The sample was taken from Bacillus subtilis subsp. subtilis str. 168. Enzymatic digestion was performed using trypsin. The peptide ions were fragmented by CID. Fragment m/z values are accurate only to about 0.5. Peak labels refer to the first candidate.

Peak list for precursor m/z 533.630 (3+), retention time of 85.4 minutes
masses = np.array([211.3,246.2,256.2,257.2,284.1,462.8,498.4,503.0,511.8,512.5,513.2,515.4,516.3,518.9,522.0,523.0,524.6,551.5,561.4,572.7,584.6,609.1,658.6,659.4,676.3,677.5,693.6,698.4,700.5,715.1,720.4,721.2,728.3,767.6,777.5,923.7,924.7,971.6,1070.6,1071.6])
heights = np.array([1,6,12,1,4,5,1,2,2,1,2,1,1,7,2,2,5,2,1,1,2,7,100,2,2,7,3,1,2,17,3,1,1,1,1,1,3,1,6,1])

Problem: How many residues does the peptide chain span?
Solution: It contains 14 residues.

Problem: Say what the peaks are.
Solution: y2 at 246.2, a2 at 256.2, b2 at 284.1, b8^2 at 462.8, y11^2 at 609.1, y12^2 at 658.6, b12^2 at 677.5, y13^2 at 715.1

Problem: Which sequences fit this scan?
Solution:
  [Carbamidomethyl]-IIVDRLGVDEADVK (85%)
  none of these (15%)

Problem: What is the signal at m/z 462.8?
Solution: mz=462.8; ion=b8^2; description=the first 8 residues (IIVDRLGV), charge 2+

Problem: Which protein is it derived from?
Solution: Acyl carrier protein (acpA, P80643), residues 11 to 24.